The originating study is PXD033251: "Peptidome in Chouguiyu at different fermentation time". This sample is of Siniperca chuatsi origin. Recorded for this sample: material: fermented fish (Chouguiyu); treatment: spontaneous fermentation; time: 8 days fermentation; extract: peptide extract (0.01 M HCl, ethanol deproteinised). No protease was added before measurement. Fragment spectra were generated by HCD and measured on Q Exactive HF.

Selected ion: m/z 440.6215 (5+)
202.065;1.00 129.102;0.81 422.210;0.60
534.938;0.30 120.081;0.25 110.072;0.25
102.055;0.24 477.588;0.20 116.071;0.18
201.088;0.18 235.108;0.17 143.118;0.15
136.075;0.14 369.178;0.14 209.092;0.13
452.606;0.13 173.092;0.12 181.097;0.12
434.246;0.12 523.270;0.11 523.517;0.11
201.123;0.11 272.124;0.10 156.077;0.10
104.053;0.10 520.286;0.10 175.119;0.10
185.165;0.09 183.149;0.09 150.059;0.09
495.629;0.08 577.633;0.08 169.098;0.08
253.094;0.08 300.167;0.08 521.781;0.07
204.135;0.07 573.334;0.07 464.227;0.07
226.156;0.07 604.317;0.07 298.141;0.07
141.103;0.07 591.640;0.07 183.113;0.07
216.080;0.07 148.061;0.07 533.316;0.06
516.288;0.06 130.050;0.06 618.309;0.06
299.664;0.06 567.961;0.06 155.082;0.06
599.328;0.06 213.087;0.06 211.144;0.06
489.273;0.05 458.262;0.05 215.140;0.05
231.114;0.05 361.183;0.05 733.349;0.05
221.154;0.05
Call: EPAEAVGDWRKNIEDKADR (99%)
PTMs: none
Molecular formula: C93H147N29O33
Calculated mass: 2198.0716 Da
Error: -0.2 ppm
Intensity explained: 17%
Backbone bonds with an ion: 9 of 18
Protein: Troponin I (B9VJM2)
Observed mass: 2198.071 Da
Residues whose order the peaks leave open: E1-A3, G7-D8, W9-I13, E14-D15, A17-D18
Fragment annotation: 102.055: a1 | 175.119: y1 | 181.097: y3²⁺ | 209.092: b2-H2O | 298.141: b3 | 361.183: y3 | 477.588: y11³⁺ | 489.273: y4 | 534.938: y13³⁺ | 567.961: y14³⁺ | 591.640: y15³⁺ | 733.349: y6